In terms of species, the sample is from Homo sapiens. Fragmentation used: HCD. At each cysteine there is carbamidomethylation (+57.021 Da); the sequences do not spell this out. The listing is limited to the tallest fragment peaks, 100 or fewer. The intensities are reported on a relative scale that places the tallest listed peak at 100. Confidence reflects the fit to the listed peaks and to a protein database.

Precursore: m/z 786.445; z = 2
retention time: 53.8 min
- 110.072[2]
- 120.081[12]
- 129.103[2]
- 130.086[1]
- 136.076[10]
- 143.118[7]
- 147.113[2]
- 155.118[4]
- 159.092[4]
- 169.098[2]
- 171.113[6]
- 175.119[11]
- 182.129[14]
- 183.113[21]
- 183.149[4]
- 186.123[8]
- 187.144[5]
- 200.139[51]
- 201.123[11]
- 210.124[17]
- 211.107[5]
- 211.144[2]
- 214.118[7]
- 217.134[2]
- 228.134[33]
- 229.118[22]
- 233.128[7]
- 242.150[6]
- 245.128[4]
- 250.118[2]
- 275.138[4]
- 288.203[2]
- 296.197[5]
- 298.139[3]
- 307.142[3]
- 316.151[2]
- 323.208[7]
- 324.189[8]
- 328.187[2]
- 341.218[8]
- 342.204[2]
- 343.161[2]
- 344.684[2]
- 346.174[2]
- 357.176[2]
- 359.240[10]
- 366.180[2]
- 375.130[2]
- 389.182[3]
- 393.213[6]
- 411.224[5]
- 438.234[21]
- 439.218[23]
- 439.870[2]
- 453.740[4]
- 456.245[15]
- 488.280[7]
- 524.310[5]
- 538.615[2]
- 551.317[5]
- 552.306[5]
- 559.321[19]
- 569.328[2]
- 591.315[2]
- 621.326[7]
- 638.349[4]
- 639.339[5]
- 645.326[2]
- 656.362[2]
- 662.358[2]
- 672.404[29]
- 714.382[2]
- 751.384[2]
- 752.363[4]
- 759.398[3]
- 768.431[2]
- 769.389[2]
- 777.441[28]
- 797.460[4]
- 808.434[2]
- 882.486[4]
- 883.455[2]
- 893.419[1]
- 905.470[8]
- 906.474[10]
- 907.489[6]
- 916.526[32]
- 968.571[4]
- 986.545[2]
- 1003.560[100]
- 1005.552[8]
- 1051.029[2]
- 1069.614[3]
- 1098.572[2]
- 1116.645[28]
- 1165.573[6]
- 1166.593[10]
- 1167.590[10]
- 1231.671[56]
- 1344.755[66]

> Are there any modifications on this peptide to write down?
No reportable modification.

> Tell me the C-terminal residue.
The residue is arginine (R).

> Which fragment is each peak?
175.119 = y1; 288.203 = y2; 359.240 = y3; 488.280 = y4; 559.321 = y5; 672.404 = y6; 916.526 = y8; 1003.560 = y9; 1116.645 = y10; 1231.671 = y11; 1344.755 = y12; 228.134 = b2; 341.218 = b3; 456.245 = b4; 569.328 = b5; 656.362 = b6; 210.124 = b2-H2O; 211.107 = b2-NH3; 323.208 = b3-H2O; 324.189 = b3-NH3; 438.234 = b4-H2O; 439.218 = b4-NH3; 551.317 = b5-H2O; 552.306 = b5-NH3; 638.349 = b6-H2O; 639.339 = b6-NH3; 769.389 = b7-H2O; 883.455 = b8-NH3; 200.139 = a2; 777.441 = prec-H2O++; 183.113 = internal IS-H2O; 201.123 = internal IS; 229.118 = internal ID; 298.139 = internal DIS-H2O; 316.151 = internal DIS; 328.187 = internal VID; 342.204 = internal IDI

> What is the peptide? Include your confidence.
QVIDISMILAEAIR - 99%

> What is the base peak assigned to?
m/z 1003.560 is labelled y9, which refers to the last 9 residues (SMILAEAIR), charge 1+.

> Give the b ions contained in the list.
b2, b3, b4, b5 and b6.

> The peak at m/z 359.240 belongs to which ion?
The ion at m/z 359.240 is y3, corresponding to the last 3 residues (AIR), charge 1+.